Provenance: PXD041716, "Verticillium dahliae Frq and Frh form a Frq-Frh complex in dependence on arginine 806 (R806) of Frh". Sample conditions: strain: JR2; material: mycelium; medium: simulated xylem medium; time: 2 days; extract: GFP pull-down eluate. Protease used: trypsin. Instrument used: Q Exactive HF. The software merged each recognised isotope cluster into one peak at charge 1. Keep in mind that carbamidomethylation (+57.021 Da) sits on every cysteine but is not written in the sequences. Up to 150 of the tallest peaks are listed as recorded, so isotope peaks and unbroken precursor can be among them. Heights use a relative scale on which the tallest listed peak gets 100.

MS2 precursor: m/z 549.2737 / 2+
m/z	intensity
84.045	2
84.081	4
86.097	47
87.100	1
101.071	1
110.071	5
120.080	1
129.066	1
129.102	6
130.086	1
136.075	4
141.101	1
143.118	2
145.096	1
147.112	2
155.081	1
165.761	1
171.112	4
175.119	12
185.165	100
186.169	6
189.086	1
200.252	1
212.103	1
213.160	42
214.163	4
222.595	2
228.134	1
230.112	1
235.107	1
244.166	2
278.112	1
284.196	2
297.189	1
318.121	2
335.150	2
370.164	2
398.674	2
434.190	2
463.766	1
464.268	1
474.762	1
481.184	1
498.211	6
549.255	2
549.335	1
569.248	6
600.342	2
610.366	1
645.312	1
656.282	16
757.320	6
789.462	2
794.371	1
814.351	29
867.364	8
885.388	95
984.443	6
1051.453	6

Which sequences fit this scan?
LVAGTSAYCR (0.99)

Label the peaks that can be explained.
175.119 y_1 | 335.150 y_2 | 498.211 y_3 | 569.248 y_4 | 656.282 y_5 | 757.320 y_6 | 814.351 y_7 | 885.388 y_8 | 984.443 y_9 | 213.160 b_2 | 284.196 b_3 | 600.342 b_7 | 318.121 y_2-NH3 | 481.184 y_3-NH3 | 370.164 y_6-H2O^2 | 398.674 y_7-H2O^2 | 434.190 y_8-H2O^2 | 185.165 a_2 | 101.071 int(AG-CO) | 129.066 int(AG) | 143.118 int(VA-CO) | 171.112 int(VA) | 189.086 int(TS) | 212.103 int(AGT-H2O) | 228.134 int(VAG) | 230.112 int(AGT) | 235.107 int(AY) | 86.097 imm(L/I) | 136.075 imm(Y) | 87.100 imm(L/I)+i | 186.169 a_2+i | 214.163 b_2+i